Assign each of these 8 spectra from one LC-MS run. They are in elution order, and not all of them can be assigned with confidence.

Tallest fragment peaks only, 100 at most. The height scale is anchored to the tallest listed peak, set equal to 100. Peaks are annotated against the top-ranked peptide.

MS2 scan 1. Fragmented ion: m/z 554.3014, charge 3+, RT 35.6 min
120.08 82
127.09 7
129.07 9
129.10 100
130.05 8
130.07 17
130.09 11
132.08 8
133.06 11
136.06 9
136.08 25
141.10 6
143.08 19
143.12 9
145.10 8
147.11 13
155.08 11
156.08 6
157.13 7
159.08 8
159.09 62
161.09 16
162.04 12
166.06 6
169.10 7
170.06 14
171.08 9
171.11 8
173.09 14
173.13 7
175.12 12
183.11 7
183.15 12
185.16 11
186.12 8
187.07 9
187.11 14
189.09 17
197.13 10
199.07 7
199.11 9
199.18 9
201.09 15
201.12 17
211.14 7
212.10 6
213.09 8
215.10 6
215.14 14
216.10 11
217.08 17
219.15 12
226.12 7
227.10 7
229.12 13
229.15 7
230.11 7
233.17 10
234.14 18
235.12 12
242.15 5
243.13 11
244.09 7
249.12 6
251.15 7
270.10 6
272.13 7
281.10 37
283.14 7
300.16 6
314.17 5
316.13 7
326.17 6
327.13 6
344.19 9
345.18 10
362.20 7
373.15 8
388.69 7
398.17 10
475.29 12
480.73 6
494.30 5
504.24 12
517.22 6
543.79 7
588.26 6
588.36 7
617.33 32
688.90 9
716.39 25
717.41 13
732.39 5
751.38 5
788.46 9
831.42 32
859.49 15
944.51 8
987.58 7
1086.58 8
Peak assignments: 129.10 y1-H2O; 159.09 imm. W; 234.14 y2; 189.09 b2; 161.09 a2; 859.49 y8; 173.09 y3-NH3^2; 147.11 y1; 717.41 y6; 475.29 y4; 130.09 y1-NH3; 345.18 y3-NH3; 788.46 y7; 344.19 y3-H2O; 171.08 b2-H2O; 362.20 y3; 987.58 y9; 272.13 internal AAE; 300.16 internal EGI; 314.17 internal AEI
Sequence: STWEGIKAAEILQSK
Confidence: very strong

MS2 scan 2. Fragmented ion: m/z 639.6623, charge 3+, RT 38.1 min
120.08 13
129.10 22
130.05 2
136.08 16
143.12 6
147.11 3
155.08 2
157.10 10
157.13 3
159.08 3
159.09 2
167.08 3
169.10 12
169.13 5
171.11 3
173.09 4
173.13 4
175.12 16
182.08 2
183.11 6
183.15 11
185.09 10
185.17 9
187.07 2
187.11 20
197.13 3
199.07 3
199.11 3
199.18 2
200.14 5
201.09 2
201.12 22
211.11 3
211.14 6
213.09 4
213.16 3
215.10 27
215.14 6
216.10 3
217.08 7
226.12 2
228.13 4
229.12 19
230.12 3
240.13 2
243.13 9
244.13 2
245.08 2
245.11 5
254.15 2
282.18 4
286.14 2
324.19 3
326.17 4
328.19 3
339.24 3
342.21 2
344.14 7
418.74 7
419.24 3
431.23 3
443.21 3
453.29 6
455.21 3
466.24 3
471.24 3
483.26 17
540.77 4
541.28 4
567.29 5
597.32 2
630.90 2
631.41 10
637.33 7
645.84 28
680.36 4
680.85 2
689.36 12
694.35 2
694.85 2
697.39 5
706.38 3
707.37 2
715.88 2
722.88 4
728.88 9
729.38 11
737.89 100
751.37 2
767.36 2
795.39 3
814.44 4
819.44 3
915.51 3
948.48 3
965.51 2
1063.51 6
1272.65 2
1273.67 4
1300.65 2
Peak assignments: 737.89 y13^2; 645.84 y11^2; 215.10 b2; 201.12 internal DL-CO; 187.11 a2; 229.12 internal DL; 483.26 y8^2; 136.08 imm. Y; 175.12 y1; 689.36 y12^2; 729.38 y13-NH3^2; 183.15 internal PI-CO; 185.09 internal PS; 157.10 internal PS-CO; 243.13 internal EI; 728.88 y13-H2O^2; 217.08 internal DE-CO; 344.14 internal DLD; 418.74 y7^2; 637.33 y11-NH3^2; 211.14 internal PI; 215.14 internal EI-CO; 567.29 y5; 326.17 internal LDP; 541.28 y9^2 13C; 213.09 internal DP; 540.77 y9^2; 680.36 y12-H2O^2; 328.19 b3; 948.48 y8-NH3; 159.08 internal TG; 167.08 internal PS-H2O; 443.21 b4; 455.21 internal PIDE; 471.24 internal IDEI; 466.24 y4; 795.39 y14^2; 597.32 y10^2; 245.08 internal DE; 965.51 y8; 680.85 y12-NH3^2
Sequence: VDLDPSPIDEIRTGAYR
Confidence: very strong

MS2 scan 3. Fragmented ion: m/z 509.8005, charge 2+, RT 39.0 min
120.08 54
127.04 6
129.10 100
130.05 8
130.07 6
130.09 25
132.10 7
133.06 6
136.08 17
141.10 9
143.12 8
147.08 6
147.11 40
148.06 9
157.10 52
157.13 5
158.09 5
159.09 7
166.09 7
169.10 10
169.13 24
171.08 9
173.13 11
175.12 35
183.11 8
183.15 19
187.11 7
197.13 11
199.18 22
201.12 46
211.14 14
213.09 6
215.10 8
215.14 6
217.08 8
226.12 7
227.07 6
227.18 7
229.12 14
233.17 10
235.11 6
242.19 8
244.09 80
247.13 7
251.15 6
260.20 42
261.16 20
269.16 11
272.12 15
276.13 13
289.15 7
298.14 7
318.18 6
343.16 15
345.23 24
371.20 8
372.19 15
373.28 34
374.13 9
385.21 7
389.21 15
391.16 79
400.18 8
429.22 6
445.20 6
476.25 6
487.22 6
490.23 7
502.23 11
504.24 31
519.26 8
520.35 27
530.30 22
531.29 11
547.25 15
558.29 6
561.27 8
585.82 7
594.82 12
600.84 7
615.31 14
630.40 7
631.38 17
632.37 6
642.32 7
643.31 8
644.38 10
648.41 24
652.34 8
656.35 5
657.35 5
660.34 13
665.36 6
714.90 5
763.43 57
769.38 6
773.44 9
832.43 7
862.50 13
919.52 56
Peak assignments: 129.10 a2; 391.16 internal DQF; 763.43 y6; 919.52 y8; 120.08 imm. F; 157.10 b2; 260.20 y2; 147.11 y1; 373.28 y3; 504.24 internal DQFL; 520.35 y4; 130.09 y1-NH3; 648.41 y5; 631.38 y5-NH3; 343.16 internal VDQ; 272.12 internal GVD; 862.50 y7; 242.19 y2-H2O; 400.18 internal GVDQ; 490.23 internal VDQF
Sequence: VGVDQFLLK
Confidence: very strong

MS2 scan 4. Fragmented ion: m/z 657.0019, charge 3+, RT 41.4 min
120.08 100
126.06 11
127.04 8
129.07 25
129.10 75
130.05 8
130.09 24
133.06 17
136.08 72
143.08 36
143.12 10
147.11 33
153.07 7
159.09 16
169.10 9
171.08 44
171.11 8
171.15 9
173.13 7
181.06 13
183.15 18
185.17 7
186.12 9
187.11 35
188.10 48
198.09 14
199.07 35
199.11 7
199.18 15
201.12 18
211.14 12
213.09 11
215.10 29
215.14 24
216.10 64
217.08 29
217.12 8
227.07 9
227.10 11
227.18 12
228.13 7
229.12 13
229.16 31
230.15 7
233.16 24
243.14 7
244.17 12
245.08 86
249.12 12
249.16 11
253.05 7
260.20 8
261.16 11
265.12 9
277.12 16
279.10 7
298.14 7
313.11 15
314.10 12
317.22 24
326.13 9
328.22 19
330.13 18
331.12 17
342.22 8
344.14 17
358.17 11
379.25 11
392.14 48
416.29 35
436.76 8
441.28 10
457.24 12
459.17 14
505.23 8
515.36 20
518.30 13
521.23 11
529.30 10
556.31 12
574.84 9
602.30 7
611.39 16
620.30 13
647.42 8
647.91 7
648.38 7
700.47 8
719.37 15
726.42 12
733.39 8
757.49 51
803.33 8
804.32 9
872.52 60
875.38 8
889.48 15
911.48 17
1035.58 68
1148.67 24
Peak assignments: 120.08 imm. F; 245.08 internal DE; 129.10 y1-H2O; 136.08 imm. Y; 1035.58 y10; 216.10 b2; 872.52 y9; 757.49 y8; 188.10 a2; 392.14 internal DEF; 187.11 internal DV-CO; 416.29 y4; 199.07 b2-NH3; 147.11 y1; 217.08 internal TD; 215.10 internal DV; 233.16 internal FL-CO; 1148.67 y11; 130.09 y1-NH3; 317.22 y3; 515.36 y5; 330.13 internal DVD; 344.14 internal VDE; 331.12 b3; 277.12 internal EF; 313.11 b3-H2O; 198.09 b2-H2O; 518.30 y10^2; 314.10 b3-NH3; 249.12 internal EF-CO; 261.16 internal FL; 358.17 internal DGGK; 379.25 y8^2; 143.12 internal GI-CO; 227.07 internal DE-H2O; 186.12 internal GK; 326.13 internal VDE-H2O; 574.84 y11^2; 342.22 internal GGKV; 171.11 internal GI; 436.76 y9^2; 505.23 internal DEFL; 803.33 b7-H2O; 260.20 y2; 700.47 y7; 279.10 internal YD
Sequence: NTDVDEFLYDGGKVVGIK
Confidence: very strong

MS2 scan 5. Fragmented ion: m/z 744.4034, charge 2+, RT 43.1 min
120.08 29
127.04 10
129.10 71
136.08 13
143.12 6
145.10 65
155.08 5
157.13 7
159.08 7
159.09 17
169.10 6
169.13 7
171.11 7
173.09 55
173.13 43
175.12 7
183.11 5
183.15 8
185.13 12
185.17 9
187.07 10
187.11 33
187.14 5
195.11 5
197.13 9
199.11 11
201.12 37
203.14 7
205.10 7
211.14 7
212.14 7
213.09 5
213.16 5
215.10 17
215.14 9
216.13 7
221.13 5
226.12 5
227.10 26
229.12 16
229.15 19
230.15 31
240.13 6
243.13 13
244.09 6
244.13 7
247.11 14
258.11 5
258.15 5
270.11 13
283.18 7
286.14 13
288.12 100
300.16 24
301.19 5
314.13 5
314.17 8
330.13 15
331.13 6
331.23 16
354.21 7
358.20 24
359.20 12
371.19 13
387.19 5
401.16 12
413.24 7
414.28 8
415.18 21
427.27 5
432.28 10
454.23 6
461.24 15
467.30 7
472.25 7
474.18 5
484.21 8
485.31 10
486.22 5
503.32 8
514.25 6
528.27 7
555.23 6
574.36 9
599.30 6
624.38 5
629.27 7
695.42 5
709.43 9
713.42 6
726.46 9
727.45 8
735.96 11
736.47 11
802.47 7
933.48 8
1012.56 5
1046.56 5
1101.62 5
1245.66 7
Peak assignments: -
Sequence: no reliable match

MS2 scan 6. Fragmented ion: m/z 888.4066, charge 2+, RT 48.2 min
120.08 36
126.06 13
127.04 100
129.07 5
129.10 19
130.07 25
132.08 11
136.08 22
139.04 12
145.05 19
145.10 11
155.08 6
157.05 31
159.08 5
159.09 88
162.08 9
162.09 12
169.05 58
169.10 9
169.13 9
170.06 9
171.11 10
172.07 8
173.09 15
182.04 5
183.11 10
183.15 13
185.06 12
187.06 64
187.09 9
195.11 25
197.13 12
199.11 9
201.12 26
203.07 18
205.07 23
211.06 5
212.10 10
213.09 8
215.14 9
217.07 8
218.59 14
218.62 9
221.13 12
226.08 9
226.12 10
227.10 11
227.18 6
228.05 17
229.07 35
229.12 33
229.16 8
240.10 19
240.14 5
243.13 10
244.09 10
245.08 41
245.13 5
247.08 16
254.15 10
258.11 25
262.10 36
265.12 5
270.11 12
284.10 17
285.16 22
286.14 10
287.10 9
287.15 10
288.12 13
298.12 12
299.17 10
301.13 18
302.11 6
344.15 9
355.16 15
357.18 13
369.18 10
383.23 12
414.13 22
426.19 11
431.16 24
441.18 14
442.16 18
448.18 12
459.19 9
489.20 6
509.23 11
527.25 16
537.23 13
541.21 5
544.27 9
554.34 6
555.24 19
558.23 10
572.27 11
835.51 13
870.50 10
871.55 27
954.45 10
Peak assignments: 159.09 imm. W; 245.08 y2-NH3; 262.10 y2; 431.16 y3-NH3; 285.16 internal NGI; 555.24 b6-NH3; 442.16 b5-NH3; 173.09 b2; 441.18 b5-H2O; 357.18 internal VEQ; 288.12 b3; 448.18 y3; 270.11 b3-H2O; 145.10 a2; 572.27 b6; 558.23 y4-H2O; 244.09 y2-H2O; 954.45 b10-H2O; 459.19 b5; 544.27 a6; 287.10 internal DNG; 155.08 b2-H2O
Sequence: TADNGILDATVEQWNE
Confidence: strong

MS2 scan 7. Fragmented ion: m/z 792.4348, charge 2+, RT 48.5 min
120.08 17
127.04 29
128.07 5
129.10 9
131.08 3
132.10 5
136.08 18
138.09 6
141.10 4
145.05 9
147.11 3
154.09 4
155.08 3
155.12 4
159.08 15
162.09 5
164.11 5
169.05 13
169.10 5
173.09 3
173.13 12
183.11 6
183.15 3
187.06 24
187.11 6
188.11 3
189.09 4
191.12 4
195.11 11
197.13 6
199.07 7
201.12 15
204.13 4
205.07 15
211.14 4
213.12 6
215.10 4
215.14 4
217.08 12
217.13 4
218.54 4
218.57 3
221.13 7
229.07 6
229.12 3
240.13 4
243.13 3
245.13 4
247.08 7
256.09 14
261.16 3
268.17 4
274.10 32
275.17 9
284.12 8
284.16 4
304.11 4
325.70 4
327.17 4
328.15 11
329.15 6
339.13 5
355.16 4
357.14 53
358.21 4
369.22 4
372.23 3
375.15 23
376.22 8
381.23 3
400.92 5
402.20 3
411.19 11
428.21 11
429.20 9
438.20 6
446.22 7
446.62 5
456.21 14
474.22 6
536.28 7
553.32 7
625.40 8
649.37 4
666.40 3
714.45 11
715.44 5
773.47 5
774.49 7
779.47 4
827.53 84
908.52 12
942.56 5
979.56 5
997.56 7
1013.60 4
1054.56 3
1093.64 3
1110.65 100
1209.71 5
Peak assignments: 1110.65 y10; 827.53 y7; 357.14 b4-H2O; 274.10 b3; 375.15 b4; 159.08 b2; 201.12 internal TV; 256.09 b3-H2O; 456.21 b5-H2O; 217.08 internal DT; 173.13 internal TV-CO; 714.45 y6; 284.12 internal PAD; 199.07 internal DT-H2O; 197.13 internal VP; 474.22 b5; 183.11 internal TV-H2O; 942.56 y8; 132.10 y1; 169.10 internal PA; 1209.71 y11; 215.14 internal IE-CO; 1013.60 y9; 369.22 internal TVPA; 141.10 internal PA-CO; 189.09 internal DT-CO; 268.17 internal VPA; 131.08 a2; 229.12 internal DI; 243.13 internal IE; 666.40 internal PADIRI
Sequence: TGDTVPADIRIIEAL
Confidence: very strong

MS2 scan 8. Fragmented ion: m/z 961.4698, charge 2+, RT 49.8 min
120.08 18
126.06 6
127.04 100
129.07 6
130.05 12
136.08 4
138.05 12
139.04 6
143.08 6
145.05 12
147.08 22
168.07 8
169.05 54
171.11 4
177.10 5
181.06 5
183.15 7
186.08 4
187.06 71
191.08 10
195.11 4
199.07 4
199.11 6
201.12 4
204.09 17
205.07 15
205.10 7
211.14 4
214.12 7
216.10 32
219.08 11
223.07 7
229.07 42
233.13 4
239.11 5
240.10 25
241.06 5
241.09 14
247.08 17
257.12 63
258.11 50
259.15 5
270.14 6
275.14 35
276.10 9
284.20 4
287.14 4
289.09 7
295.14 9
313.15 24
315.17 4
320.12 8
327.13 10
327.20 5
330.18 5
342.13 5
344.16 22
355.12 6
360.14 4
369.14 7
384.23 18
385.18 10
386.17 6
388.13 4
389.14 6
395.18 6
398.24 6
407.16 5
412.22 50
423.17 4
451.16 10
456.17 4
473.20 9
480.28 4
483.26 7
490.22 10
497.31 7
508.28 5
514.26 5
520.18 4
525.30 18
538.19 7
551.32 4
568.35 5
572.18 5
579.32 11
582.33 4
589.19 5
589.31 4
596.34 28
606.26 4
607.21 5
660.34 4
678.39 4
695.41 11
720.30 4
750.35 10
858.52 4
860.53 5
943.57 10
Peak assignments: 257.12 y2-H2O; 258.11 y2-NH3; 275.14 y2; 147.08 y1; 120.08 imm. F; 130.05 y1-NH3; 219.08 b2; 385.18 y3-H2O; 490.22 y4; 191.08 a2; 473.20 y4-NH3; 276.10 b3; 538.19 b5; 129.07 y1-H2O; 386.17 y3-NH3; 720.30 b7-H2O; 660.34 y6; 423.17 b4
Sequence: SMGFDSIPTNVIAVSQQQ
Confidence: moderate

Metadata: Conditions of this sample: organism: Alternaria alternata; material: resting conidia. Cleaved with trypsin. The experiment used Q Exactive as its mass spectrometer.